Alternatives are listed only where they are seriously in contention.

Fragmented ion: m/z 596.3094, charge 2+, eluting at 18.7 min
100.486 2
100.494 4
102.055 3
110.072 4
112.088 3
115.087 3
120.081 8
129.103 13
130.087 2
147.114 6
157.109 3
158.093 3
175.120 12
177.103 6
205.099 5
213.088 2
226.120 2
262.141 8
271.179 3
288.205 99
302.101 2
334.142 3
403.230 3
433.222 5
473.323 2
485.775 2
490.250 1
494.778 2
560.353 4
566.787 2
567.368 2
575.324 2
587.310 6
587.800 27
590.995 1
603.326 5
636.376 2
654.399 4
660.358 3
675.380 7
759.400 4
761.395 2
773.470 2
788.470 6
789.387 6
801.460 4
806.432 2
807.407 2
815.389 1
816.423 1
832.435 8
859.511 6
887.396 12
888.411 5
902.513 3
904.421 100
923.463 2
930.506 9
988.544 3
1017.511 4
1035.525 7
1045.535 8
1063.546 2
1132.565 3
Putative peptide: RFEGIGEDLR (0.90)
Chemical formula: C51H82N16O17 | Precursor mass error: -0.1 ppm | Explained intensity: 68%
Peak assignments:
- imm(E), 102.055
- imm(R-NH3), 112.088
- imm(F), 120.081
- y1-H2O, 157.109
- y1-NH3, 158.093
- y1, 175.120
- y2-NH3, 271.179
- y2, 288.205
- int GED, 302.101
- int FEG, 334.142
- y3, 403.230
- b3, 433.222
- b4, 490.250
- precursor-H2O++, 587.310
- precursor-NH3++, 587.800
- b5, 603.326
- b6, 660.358
- y7, 759.400
- a7, 761.395
- b7, 789.387
- b8-NH3, 887.396
- b8, 904.421
- b9, 1017.511
- y9, 1035.525

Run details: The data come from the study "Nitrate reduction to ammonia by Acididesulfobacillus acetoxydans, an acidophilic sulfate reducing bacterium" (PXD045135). The sample was taken from Acididesulfobacillus acetoxydans. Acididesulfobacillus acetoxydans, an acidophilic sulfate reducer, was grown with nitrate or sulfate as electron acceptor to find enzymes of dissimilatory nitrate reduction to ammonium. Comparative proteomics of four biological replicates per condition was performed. Recorded for this sample: strain: DSM 29876; material: cells; medium: anoxic basal medium with glycerol and yeast extract; time: mid-exponential phase; treatment: sulfate as electron acceptor (20 mM sulfate). The digesting enzyme was trypsin. Acquisition: HCD on Orbitrap Exploris 480.